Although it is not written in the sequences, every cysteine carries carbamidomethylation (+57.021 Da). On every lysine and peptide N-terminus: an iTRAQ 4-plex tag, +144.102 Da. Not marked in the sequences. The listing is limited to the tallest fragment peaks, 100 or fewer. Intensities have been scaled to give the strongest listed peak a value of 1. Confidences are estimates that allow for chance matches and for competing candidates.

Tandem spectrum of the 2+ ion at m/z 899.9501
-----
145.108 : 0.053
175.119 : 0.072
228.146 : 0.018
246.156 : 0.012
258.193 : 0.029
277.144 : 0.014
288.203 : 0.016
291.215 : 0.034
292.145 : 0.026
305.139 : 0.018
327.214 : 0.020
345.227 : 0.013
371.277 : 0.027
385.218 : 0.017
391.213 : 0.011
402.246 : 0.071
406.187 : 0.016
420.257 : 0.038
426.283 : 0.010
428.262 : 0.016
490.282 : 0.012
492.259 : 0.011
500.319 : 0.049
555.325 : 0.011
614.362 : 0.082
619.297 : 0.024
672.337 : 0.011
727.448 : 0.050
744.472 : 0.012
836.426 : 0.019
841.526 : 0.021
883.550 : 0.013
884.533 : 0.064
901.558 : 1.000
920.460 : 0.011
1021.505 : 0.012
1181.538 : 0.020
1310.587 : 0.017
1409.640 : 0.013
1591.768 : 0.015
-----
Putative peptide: CTVNVQSSLMDEK, fairly confident
Elemental formula: C68[13C]6H127N19[15N]2O26S2 | Precursor mass error: +0.7 ppm | Share of listed intensity explained: 13% | Bond coverage: 5 of 12 | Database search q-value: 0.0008 | From protein: Cation channel sperm-associated auxiliary subunit delta (Catsperd, E9Q9F6) | Species: Mus musculus | Order not shown by the fragments: V3-N4, V5-D11
Matched peaks: 402.25 = y2-H2O; 145.11 = whole tag; 420.26 = y2; 291.22 = y1; 619.30 = b4; 305.14 = b1; 406.19 = b2; 277.14 = a1

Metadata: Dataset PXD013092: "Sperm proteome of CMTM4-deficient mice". The specimen is from Mus musculus. Recorded for this sample: material: sperm; itraq mix: Cmtm4 knockout and wild type. The protein sample was treated with trypsin for digestion. Instrument: Q Exactive.